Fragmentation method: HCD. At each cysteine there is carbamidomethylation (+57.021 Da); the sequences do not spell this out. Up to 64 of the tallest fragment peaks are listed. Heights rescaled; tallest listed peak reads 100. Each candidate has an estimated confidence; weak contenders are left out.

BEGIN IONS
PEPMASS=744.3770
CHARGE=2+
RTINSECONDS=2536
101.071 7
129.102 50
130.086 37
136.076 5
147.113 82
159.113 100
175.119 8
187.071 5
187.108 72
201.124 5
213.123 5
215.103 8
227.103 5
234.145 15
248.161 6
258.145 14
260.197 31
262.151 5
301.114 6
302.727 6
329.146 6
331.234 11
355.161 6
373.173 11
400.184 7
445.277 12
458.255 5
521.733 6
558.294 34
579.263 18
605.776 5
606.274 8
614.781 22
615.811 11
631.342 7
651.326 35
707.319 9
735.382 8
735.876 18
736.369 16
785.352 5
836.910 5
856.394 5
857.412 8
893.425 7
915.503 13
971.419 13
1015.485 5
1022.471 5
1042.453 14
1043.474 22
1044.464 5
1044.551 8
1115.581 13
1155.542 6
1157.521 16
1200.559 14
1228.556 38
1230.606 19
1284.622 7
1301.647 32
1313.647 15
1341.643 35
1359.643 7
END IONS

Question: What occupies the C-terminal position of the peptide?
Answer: Lysine (K).

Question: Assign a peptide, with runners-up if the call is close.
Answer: SVADAEQRGENALK [very high, 99%]

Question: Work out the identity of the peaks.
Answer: 159.11 a2, 147.11 y1, 187.11 b2, 129.10 y1-H2O, 1228.56 b12, 130.09 y1-NH3, 1341.64 b13, 651.33 y12^2+, 558.29 y10^2+, 1301.65 y12, 260.20 y2, 614.78 b12^2+, 1043.47 b10, 1230.61 y11, 579.26 b11^2+, 1157.52 b11, 1313.65 a13, 258.15 b3, 1200.56 a12, 1115.58 y10, 915.50 y8, 445.28 y4, 615.81 y11^2+, 331.23 y3, 373.17 b4, 606.27 b12-NH3^2+, 1044.55 y9, 857.41 b8, 631.34 y6, 1284.62 y12-NH3, 101.07 imm(Q), 301.11 internal GEN, 355.16 b4-H2O, 329.15 internal AEQ, 605.78 b12-H2O^2+, 1015.49 a10, 187.07 internal AD, 458.26 y8^2+

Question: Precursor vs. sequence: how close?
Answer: The calculated m/z is 744.3761, so the error is +1.3 ppm.